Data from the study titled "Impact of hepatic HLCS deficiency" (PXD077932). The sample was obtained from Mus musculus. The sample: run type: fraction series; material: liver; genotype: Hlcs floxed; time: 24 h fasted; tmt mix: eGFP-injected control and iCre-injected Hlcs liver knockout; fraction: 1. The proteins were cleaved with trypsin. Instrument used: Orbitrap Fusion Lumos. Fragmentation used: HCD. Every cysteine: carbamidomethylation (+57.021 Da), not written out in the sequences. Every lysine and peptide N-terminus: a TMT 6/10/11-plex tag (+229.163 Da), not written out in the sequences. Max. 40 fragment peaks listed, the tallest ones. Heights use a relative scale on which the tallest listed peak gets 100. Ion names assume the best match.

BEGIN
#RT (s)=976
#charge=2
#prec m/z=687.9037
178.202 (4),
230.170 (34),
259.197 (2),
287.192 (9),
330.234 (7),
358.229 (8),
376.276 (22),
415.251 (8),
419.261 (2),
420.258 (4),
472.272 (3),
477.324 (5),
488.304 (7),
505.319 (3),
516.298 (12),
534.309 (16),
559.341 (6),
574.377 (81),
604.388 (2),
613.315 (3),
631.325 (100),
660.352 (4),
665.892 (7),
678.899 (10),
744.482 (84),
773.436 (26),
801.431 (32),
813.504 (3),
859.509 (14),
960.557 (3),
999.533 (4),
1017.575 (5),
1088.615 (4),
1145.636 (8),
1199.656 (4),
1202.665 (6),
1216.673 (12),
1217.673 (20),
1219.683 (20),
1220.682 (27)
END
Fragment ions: 376.28 = y1, 477.32 = y2, 574.38 = y3, 744.48 = y5, 859.51 = y6, 960.56 = y7, 1017.58 = y8, 1088.62 = y9, 287.19 = b1, 358.23 = b2, 415.25 = b3, 516.30 = b4, 631.33 = b5, 801.43 = b7, 999.53 = b9, 472.27 = y7-NH3++, 613.32 = b5-H2O, 259.20 = a1, 330.23 = a2, 488.30 = a4, 773.44 = a7, 678.90 = parent-H2O++, 230.17 = cleaved tag
Sequences that fit:
  GAGTN(+0.98)GLPTK (prob. 0.99)
Modifications: deamidation on N5
Mass error: +0.6 ppm
Residues whose order the peaks leave open: G6-L7